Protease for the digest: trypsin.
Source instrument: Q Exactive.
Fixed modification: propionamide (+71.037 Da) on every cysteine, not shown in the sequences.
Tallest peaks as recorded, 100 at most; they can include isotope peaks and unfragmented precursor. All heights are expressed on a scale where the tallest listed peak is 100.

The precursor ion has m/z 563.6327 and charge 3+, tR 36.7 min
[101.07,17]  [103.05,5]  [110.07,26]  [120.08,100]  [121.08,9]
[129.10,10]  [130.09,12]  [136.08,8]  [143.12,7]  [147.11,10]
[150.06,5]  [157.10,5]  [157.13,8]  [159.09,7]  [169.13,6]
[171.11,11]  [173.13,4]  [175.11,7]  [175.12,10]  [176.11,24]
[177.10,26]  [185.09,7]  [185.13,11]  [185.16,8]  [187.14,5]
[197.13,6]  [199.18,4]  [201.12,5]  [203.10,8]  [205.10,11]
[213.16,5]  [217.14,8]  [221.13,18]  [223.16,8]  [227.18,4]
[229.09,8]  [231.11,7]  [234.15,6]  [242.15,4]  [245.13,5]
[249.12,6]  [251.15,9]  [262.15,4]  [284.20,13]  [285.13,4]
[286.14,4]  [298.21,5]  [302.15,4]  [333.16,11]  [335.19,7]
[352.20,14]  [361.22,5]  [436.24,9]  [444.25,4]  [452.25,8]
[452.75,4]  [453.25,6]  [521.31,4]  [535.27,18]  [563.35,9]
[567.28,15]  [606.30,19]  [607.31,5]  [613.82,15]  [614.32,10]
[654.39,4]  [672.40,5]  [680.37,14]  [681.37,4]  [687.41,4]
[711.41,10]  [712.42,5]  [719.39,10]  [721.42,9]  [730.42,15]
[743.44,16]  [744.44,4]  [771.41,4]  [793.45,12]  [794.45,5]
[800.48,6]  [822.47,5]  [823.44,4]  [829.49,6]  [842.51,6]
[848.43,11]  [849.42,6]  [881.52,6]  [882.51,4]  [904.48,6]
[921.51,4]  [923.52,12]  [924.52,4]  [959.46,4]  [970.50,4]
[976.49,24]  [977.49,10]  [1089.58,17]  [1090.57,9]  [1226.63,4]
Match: FTTIHIQELACVSR
Confidence: 99%
Theoretical neutral mass: 1687.8716 Da
Explained intensity: 40%
Backbone bonds with an ion: 11 of 13
Precursor neutral mass: 1687.876 Da
Residues whose order the peaks leave open: T3-I4, S13-R14
Assignments: imm(F) at 120.08, imm(H) at 110.07, y8 at 976.49, y5 at 606.30, a2 at 221.13, y4 at 535.27, imm(Q) at 101.07, y9 at 1089.58, y10(2+) at 613.82, internal TIH at 352.20, y7 at 848.43, y8 M+1 at 977.49, y6 at 719.39, y10(2+) M+1 at 614.32, y9 M+1 at 1090.57, imm(F) M+1 at 121.08, b2-H2O at 231.11, internal TTIH at 453.25, b2 at 249.12, y5 M+1 at 607.31, y3 at 361.22, y10 at 1226.63, b7-H2O at 823.44, y13(2+) at 771.41, y8-NH3 at 959.46, y2 at 262.15, b8 at 970.50